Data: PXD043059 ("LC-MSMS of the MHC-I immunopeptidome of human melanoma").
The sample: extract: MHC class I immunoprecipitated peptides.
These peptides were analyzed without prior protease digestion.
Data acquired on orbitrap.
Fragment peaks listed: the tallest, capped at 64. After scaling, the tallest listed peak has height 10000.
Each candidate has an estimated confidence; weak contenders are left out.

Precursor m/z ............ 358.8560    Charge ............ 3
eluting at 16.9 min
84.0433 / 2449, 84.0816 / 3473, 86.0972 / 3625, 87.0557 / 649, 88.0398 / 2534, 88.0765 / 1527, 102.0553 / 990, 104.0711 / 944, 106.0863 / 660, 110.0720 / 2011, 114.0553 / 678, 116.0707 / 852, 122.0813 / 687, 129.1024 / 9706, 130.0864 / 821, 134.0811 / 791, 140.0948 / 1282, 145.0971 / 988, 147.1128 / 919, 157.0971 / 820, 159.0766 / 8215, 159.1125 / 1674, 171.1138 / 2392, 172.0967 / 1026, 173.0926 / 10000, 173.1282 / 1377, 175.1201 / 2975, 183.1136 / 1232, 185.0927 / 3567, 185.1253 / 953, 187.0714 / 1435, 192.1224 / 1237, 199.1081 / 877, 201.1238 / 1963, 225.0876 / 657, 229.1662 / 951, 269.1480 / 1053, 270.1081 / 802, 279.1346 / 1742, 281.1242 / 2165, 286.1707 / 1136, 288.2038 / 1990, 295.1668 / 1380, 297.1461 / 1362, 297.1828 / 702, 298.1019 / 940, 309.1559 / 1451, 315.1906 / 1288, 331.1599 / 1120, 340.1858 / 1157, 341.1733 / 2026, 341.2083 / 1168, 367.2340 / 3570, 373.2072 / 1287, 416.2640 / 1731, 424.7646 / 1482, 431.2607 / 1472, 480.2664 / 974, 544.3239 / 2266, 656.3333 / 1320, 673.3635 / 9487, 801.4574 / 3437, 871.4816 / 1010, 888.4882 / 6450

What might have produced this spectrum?
DASKEQQLR
Confidence: 0.99

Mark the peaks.
84.04  Imm-E-H2O
84.08  Imm-K-NH3
86.10  Imm-L/I
88.04  a1
102.06  Imm-E
159.08  a2
175.12  y1
187.07  b2
288.20  y2
416.26  y3
480.27  y8²⁺
544.32  y4
656.33  y5-NH3
673.36  y5
801.46  y6
888.49  y7